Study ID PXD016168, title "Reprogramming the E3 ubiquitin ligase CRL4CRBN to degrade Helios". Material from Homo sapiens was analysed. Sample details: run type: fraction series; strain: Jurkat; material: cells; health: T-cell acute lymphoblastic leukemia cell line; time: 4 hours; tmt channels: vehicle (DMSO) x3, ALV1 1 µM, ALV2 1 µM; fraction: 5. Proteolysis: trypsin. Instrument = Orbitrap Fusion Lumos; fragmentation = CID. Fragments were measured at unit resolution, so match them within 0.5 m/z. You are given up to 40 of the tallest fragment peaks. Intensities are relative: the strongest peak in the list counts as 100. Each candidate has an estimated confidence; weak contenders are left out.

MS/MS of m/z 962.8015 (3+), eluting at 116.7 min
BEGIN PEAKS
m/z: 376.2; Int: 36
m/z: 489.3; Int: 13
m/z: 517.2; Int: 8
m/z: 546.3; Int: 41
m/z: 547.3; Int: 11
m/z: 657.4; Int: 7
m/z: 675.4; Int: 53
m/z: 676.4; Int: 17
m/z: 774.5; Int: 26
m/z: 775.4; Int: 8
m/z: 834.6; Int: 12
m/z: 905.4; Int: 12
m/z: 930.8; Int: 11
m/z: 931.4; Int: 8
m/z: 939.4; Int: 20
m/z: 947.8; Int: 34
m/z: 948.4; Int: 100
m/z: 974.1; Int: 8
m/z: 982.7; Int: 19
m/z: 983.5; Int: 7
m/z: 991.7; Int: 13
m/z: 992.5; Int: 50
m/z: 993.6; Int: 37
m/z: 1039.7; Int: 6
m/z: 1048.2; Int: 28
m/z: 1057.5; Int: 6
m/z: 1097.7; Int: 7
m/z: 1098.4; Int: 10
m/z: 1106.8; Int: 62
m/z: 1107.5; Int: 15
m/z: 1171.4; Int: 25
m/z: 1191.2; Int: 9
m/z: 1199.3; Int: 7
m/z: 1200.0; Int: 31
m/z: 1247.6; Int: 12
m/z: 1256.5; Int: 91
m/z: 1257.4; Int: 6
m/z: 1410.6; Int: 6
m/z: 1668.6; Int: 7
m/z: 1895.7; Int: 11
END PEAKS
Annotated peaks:
y1 376.2
y2 489.3
y3 546.3
y4 675.4
y5 774.5
y6 905.4
y7 992.5
b3 517.2
b11 1410.6
b13++ 834.6
b16++ 991.7
b18++ 1106.8
b19++ 1171.4
b20++ 1200.0
b21++ 1256.5
y4-H2O 657.4
b17-H2O++ 1048.2
b18-H2O++ 1097.7
b15++ or y15++ 947.8
y3 M+1 547.3
y4 M+1 676.4
y5 M+1 775.4
y7 M+1 993.6
Best candidate: (tmt)-SSLSNC(cam)NSDSEQENISMVEGLK(tmt)
Posterior probability: 90%
Elemental formula: C111[13C]8H198N30[15N]2O46S2; Error: +1.3 ppm; Backbone bonds with an ion: 10 of 21; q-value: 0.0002; Organism: Homo sapiens; Neutral mass: 2885.383 Da; Order not shown by the fragments: S1-L3, S4-E11, Q12-E13, N14-I15